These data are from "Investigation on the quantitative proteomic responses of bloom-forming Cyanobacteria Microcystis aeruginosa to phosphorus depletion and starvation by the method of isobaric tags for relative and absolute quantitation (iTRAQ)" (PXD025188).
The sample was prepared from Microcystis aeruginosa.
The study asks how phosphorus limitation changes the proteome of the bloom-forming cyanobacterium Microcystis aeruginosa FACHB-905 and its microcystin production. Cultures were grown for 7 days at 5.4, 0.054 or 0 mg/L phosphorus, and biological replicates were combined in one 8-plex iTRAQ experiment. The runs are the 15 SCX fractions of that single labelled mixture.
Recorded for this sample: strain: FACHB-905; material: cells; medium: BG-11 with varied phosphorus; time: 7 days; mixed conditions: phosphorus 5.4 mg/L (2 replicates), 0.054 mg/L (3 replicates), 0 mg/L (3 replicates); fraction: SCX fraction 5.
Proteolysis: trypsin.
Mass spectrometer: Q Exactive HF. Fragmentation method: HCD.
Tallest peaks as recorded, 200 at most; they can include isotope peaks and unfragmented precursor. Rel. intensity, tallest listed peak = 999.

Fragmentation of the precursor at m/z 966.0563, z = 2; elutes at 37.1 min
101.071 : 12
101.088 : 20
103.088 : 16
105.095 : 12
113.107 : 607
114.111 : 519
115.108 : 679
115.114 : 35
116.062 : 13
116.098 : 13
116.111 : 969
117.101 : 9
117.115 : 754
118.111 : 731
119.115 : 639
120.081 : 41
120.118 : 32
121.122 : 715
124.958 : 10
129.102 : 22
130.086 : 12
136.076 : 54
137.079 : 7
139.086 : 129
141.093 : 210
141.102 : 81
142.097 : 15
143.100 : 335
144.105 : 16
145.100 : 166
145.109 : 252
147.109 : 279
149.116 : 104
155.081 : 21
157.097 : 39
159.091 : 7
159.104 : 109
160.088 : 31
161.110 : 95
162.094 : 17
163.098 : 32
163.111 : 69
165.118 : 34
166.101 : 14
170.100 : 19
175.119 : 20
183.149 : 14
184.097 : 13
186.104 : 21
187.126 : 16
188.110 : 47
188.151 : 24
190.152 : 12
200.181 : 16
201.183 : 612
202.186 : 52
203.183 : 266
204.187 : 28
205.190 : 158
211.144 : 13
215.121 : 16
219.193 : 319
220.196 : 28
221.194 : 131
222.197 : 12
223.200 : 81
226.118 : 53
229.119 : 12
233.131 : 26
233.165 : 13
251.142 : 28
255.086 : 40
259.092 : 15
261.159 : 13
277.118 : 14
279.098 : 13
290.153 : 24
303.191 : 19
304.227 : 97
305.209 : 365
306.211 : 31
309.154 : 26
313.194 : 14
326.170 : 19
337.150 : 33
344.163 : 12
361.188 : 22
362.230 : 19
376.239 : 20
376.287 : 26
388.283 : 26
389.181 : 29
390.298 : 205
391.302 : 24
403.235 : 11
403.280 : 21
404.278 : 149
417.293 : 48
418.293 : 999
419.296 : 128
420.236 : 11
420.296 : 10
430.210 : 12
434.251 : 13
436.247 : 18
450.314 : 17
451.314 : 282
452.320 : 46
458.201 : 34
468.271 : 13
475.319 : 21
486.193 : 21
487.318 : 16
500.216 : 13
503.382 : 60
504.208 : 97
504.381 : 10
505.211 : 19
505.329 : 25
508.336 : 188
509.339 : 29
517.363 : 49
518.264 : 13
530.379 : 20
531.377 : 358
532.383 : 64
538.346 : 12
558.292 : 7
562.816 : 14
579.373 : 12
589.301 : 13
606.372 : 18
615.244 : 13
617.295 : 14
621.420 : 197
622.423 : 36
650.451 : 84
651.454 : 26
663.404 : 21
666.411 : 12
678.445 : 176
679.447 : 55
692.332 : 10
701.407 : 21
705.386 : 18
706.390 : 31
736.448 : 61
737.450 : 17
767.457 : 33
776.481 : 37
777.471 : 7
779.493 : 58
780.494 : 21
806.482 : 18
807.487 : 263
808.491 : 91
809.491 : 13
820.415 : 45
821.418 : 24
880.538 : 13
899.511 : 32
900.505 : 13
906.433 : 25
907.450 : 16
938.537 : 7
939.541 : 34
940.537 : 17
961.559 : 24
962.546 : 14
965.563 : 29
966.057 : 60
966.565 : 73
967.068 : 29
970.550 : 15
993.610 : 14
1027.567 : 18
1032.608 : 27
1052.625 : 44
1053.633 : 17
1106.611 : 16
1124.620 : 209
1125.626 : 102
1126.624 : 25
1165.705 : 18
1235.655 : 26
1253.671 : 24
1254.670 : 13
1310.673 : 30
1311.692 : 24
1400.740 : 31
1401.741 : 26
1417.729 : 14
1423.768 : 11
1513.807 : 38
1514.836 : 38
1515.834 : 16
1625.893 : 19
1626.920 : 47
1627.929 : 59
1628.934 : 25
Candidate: [iTRAQ8plex]-ILFEPGAYDLGK[iTRAQ8plex] [firm]
Mods: an iTRAQ 8-plex tag on the N-terminus and an iTRAQ 8-plex tag on K12
Chemical formula: C77[13C]14H143N19[15N]2O24
Theoretical neutral mass: 1930.1025 Da
Error: -2.3 ppm
Explained intensity: 64%
Bond coverage: 11 of 11
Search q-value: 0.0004
Protein's organism: Microcystis aeruginosa
Observed mass: 1930.098 Da
Residues the ladder does not order: none
Marked peaks: 113.11 reporter; 114.11 reporter; 115.11 reporter; 115.11 reporter; 116.11 reporter; 117.12 reporter; 118.11 reporter; 119.12 reporter; 120.12 reporter; 121.12 reporter; 136.08 immonium Y; 137.08 immonium Y iso1; 226.12 PGA internal; 305.21 tag ion; 306.21 tag ion iso1; 389.18 PGAY internal; 390.30 a1; 391.30 a1 iso1; 418.29 b1; 419.30 b1 iso1; 420.30 b1 iso2; 451.31 y1; 452.32 y1 iso1; 503.38 a2; 504.21 PGAYD internal; 504.38 a2 iso1; 505.21 PGAYD internal iso1; 508.34 y2; 509.34 y2 iso1; 531.38 b2; 532.38 b2 iso1; 562.82 y8^2; 621.42 y3; 622.42 y3 iso1; 650.45 a3; 651.45 a3 iso1; 678.45 b3; 679.45 b3 iso1; 736.45 y4; 737.45 y4 iso1; 779.49 a4; 780.49 a4 iso1; 807.49 b4; 808.49 b4 iso1; 809.49 b4 iso2; 899.51 y5; 961.56 b6; 966.06 prec^2; 966.57 prec^2 iso1; 967.07 prec^2 iso2; 970.55 y6; 1027.57 y7; 1032.61 b7; 1106.61 y8-H2O; 1124.62 y8; 1125.63 y8 iso1; 1126.62 y8 iso2; 1235.66 y9-H2O; 1253.67 y9; 1254.67 y9 iso1; 1310.67 b9; 1400.74 y10; 1401.74 y10 iso1; 1423.77 b10; 1513.81 y11